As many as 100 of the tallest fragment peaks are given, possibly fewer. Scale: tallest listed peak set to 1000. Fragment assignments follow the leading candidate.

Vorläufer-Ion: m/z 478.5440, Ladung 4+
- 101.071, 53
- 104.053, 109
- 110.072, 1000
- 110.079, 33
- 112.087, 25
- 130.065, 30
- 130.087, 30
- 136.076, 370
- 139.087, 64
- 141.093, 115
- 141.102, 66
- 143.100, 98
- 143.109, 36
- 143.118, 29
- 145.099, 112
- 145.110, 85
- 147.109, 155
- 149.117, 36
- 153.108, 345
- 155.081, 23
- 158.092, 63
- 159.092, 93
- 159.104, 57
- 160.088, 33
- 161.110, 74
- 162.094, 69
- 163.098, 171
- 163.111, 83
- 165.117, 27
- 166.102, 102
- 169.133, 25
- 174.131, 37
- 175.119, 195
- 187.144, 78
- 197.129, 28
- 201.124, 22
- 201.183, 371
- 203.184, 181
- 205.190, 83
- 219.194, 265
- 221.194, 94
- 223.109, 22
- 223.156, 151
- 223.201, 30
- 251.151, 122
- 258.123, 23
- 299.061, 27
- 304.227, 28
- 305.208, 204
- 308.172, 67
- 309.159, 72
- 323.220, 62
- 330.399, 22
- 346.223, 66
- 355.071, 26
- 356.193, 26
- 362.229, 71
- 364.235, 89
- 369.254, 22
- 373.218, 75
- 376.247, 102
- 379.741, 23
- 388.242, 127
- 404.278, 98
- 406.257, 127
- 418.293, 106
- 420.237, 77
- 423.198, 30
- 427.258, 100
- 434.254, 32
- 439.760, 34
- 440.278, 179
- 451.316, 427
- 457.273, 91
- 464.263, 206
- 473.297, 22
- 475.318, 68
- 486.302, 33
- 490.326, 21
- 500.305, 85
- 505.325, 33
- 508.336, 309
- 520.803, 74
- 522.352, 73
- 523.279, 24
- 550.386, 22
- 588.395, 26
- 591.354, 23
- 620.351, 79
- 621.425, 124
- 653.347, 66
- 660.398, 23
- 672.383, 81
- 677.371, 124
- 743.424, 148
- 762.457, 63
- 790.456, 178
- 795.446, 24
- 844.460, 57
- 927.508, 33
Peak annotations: y1 451.316, y2 508.336, y3 621.425, y4^2 379.741, b1 406.257, b2 505.325, b3 620.351, b4 677.371, b5 790.456, b6 927.508, b6^2 464.263, b7^2 520.803, y2-H2O 490.326, a5 762.457, internal GIH 308.172, internal IHI 364.235, internal DGIH 423.198, imm. H 110.072
Proposed peptide: [+304.2054]-TVDGIHIIHLGK[+304.2054], probability 0.99
Formula: C73[13C]14H147N23[15N]2O22
Error: -4.9 ppm
Intensity explained: 31%
Measured neutral mass: 1910.147 Da
Order not shown by the fragments: none

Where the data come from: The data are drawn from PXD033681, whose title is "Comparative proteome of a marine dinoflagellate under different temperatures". The sample material stems from Prorocentrum donghaiense. Sample conditions: material: cells; medium: K medium in filtered seawater (30 psu); itraq mix: 19, 22, 25 and 28 °C, two biological replicates each. Proteolysis: trypsin. MS2 spectra: HCD, acquired on Q Exactive.